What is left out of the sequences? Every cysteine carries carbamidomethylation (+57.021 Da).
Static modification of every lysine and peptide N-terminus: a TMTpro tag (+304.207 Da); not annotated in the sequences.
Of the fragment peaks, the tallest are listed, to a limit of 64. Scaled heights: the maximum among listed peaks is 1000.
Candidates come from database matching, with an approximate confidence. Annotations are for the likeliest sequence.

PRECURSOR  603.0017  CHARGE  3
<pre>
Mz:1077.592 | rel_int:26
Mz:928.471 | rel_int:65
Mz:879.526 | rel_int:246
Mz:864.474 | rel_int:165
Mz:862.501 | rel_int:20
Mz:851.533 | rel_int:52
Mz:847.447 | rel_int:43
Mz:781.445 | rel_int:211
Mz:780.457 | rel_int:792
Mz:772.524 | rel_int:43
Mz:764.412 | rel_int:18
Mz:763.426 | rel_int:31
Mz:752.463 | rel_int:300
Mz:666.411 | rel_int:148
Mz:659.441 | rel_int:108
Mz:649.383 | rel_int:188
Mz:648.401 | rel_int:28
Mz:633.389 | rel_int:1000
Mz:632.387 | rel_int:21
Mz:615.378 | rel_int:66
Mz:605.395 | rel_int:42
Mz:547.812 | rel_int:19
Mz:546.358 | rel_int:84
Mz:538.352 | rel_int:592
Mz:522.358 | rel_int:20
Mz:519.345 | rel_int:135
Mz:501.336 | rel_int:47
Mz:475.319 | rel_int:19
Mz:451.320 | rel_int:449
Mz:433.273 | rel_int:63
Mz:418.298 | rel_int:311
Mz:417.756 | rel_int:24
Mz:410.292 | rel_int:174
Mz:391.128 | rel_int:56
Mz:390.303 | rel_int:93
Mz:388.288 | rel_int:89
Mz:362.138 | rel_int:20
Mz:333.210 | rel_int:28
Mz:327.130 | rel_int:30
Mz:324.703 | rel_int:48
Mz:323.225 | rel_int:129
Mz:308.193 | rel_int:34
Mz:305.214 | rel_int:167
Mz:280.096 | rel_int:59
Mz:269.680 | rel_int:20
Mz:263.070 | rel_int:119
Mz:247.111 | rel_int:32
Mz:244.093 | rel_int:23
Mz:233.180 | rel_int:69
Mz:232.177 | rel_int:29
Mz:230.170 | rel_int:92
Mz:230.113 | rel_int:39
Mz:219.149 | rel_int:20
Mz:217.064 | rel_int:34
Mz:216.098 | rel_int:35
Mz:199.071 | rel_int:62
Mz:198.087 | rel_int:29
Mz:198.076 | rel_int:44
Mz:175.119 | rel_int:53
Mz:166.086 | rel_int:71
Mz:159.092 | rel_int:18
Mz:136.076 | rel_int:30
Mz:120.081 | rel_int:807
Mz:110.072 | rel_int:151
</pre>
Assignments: y1 (451.320) | y2 (538.352) | y2++ (269.680) | y3 (666.411) | y4 (781.445) | y5 (928.471) | b1 (418.298) | b2 (519.345) | b3 (633.389) | b4 (780.457) | b5 (879.526) | y3-H2O (648.401) | y3-NH3 (649.383) | y3-H2O++ (324.703) | y4-NH3 (764.412) | y5-CH4SO (864.474) | b2-H2O (501.336) | b3-H2O (615.378) | b4-NH3 (763.426) | b5-NH3 (862.501) | b7-CH4SO (1077.592) | a1 (390.303) | a3 (605.395) | a4 (752.463) | a5 (851.533) | internal TN-H2O (198.087) | internal TN (216.098) | internal DQ (244.093) | internal VM(+15.99) (247.111) | internal M(+15.99)D (263.070) | internal VM(+15.99)D (362.138) | internal M(+15.99)DQ (391.128) | imm(F) (120.081) | intact tag (305.214)
Likeliest peptide: ITNFVM(+15.99)DQSK
Confidence: 0.99
Formula: C67[13C]14H133N15[15N]4O24S
Calculated mass: 1805.9843 Da
Precursor error: -0.6 ppm
Protein match: Catechol O-methyltransferase (COMT, A0A9F5IK05)
Observed mass: 1805.983 Da
Order not fixed by the main ion series: none

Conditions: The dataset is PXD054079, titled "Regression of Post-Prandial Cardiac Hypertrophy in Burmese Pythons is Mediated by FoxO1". Sample organism: Python bivittatus. Experimental condition: material: heart ventricle tissue; mixed: pooled feeding timepoints (TMT multiplex). The protease here was trypsin. MS used: Q Exactive HF-X. Where isotope peaks gave a fragment's charge, it was converted to its singly charged m/z.